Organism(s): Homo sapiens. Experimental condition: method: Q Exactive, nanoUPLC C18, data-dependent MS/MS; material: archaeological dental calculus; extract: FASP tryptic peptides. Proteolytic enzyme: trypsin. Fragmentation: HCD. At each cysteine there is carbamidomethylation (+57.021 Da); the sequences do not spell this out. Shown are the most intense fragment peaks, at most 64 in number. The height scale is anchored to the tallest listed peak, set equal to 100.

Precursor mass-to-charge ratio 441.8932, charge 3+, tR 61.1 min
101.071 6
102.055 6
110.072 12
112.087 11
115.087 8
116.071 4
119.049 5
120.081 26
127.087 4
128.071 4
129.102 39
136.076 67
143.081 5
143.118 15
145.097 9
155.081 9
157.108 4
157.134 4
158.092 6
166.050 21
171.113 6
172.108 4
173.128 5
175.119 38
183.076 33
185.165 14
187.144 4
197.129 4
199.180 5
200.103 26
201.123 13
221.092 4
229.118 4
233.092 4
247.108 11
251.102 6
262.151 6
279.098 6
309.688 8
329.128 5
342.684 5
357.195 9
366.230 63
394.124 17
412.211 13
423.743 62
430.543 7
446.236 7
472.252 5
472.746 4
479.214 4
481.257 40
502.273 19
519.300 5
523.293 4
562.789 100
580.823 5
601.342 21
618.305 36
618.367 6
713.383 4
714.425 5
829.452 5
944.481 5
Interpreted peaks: {"101.07": "imm(Q)", "112.09": "imm(R-NH3)", "136.08": "imm(Y)", "157.11": "y1-H2O", "158.09": "y1-NH3", "172.11": "a2", "173.13": "internal-VT-CO", "175.12": "y1", "183.08": "b2-NH3", "200.10": "b2", "201.12": "internal-VT", "229.12": "internal-DI", "251.10": "internal-YD-CO", "262.15": "y2", "279.10": "internal-YD", "309.69": "y5^2", "366.23": "y6^2", "394.12": "internal-YDD", "423.74": "y7^2", "472.25": "y8-H2O^2", "472.75": "y8-NH3^2", "481.26": "y8^2", "502.27": "y4-NH3", "519.30": "y4", "562.79": "y9^2", "601.34": "y5-NH3", "618.31": "y10-NH3^2", "618.37": "y5", "714.43": "y6-NH3", "829.45": "y7-NH3", "944.48": "y8-NH3"}
Peptide matches:
1. AQYDDIVTRSR	confident
Theoretical neutral mass: 1322.6579 Da | Error: -0.1 ppm | Matched intensity: 69% | Observed mass: 1322.658 Da | Residues the ladder does not order: A1-Q2, T8-R9